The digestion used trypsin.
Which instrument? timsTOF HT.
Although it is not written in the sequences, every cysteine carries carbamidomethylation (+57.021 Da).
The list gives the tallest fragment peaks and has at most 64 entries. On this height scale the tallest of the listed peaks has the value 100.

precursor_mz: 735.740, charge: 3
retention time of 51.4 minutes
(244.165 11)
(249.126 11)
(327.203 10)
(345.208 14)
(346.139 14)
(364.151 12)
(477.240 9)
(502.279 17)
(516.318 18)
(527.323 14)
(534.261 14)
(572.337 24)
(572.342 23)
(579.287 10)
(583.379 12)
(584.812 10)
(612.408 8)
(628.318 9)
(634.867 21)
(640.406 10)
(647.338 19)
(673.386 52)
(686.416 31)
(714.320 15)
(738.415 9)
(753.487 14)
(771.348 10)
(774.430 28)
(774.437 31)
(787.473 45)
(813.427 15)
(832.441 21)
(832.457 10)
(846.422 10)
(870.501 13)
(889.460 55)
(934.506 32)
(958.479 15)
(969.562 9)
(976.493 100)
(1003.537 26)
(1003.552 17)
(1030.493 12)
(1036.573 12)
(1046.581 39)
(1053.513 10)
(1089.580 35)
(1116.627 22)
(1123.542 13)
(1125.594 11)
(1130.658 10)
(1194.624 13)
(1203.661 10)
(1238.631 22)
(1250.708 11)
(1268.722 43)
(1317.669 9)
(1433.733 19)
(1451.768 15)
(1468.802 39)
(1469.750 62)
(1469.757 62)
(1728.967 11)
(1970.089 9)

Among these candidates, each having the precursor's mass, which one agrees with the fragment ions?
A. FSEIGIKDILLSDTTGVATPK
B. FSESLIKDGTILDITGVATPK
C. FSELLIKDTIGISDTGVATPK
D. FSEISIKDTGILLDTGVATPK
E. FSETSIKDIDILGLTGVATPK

Which one? A, FSEIGIKDILLSDTTGVATPK. In terms of matched b and y ions, the counts are 16 for A, 5 for B, 7 for C, 7 for D and 5 for E.

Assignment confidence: 0.98
Fragment ions:
  244.165 y(2)
  327.203 y(3)-H2O
  345.208 y(3)
  346.139 b(3)-H2O
  364.151 b(3)
  477.240 b(4)
  502.279 b(9)++
  534.261 b(5)
  572.342 y(6)
  647.338 b(6)
  673.386 y(7)
  774.437 y(8)
  889.460 y(9)
  958.479 y(10)-H2O
  976.493 y(10)
  1003.552 b(9)
  1089.580 y(11)
  1116.627 b(10)
  1728.967 y(17)